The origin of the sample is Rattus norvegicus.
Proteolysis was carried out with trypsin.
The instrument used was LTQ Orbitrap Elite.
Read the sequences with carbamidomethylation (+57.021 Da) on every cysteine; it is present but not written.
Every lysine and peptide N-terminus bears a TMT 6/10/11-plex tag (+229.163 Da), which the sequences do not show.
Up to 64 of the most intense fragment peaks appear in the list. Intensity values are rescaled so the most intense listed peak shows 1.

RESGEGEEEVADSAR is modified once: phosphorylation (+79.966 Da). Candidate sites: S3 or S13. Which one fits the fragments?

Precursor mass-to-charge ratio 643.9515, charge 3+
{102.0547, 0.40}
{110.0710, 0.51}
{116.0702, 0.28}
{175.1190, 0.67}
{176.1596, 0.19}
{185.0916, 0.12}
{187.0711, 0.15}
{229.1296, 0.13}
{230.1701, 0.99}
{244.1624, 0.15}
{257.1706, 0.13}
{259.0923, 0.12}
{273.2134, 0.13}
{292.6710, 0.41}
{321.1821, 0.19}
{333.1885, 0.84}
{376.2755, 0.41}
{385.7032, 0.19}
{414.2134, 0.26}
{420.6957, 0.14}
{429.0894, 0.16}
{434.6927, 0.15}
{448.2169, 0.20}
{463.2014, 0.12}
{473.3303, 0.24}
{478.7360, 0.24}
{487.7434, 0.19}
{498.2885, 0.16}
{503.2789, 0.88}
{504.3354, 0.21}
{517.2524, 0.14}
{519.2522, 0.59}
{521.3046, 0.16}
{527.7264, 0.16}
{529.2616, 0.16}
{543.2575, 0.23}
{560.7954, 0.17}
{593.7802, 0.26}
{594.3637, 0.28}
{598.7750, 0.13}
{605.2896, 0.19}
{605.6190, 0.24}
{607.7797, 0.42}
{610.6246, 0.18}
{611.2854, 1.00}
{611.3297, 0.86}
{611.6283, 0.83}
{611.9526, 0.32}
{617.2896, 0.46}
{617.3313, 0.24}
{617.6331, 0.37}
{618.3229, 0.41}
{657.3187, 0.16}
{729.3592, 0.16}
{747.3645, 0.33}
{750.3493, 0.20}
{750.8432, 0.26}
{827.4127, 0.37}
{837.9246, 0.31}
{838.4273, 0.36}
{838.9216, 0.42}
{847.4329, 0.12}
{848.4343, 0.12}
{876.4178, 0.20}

With the modification at S3, the peptide reads RES(ph)GEGEEEVADSAR. Agreement with y(3) at 333.1885, y(5) at 519.2522 and y(6) at 618.3229 is found for S3 but not for S13.

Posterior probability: 0.99
Peak annotations: 102.0547 [Imm-E], 175.1190 [y(1)], 229.1296 [y(2)-NH3], 230.1701 [whole tag], 292.6710 [b(3)-H3PO4^2], 321.1821 [b(4)-H3PO4^2], 333.1885 [y(3)], 385.7032 [b(5)-H3PO4^2], 414.2134 [b(6)-H3PO4^2], 434.6927 [b(5)^2], 448.2169 [y(4)], 463.2014 [b(6)^2], 478.7360 [b(7)-H3PO4^2], 498.2885 [b(2)-NH3], 519.2522 [y(5)], 527.7264 [b(7)^2], 543.2575 [b(8)-H3PO4^2], 607.7797 [b(9)-H3PO4^2], 611.2854 [p-H3PO4^3], 618.3229 [y(6)], 657.3187 [b(10)-H3PO4^2], 729.3592 [y(7)-H2O], 747.3645 [y(7)], 750.3493 [b(12)-H3PO4^2], 827.4127 [b(6)-H3PO4], 876.4178 [y(8)]